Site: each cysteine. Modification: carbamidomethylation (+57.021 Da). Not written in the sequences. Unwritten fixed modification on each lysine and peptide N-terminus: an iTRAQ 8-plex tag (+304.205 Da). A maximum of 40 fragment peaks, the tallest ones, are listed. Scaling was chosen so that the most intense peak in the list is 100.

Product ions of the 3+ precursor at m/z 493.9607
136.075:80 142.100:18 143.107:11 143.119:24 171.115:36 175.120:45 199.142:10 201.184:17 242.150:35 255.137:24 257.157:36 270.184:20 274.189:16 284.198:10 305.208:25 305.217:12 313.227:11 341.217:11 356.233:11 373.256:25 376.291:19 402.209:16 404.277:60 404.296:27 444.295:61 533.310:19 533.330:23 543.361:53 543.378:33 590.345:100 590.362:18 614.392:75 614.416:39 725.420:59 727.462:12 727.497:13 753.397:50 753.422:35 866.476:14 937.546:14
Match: VEGYLAVAVVR
Assignment confidence: near certain, 99%
Other candidates: n/a
Elemental formula: C61[13C]7H114N17[15N]O18 | Theoretical neutral mass: 1478.8764 Da | Mass error: -10.9 ppm | Matched intensity: 69% | Bond coverage: 10 of 10 | Precursor neutral mass: 1478.860 Da
Peak identities:
y1 +R: 175.120
y2 +V: 274.189
y3 +V: 373.256
y4 +A: 444.295
y5 +V: 543.361
y6 +A: 614.392
y7 +L: 727.497
b1 +V: 404.277
b2 +E: 533.330
b3 +G: 590.345
b4 +Y: 753.397
b5 +L: 866.476
b6 +A: 937.546
y2-NH3: 257.157
y3-NH3: 356.233
a1: 376.291
a4: 725.420
int(VV): 199.142
int(AVA): 242.150
int(VAV): 270.184
int(LAV): 284.198
int(AVAV): 341.217
Y immonium: 136.075

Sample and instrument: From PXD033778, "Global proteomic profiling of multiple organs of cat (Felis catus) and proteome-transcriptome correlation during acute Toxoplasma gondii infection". The sample was taken from Felis catus. Experimental condition: time: 7 days post-infection. The proteins had been digested by trypsin. Acquired on TripleTOF 5600.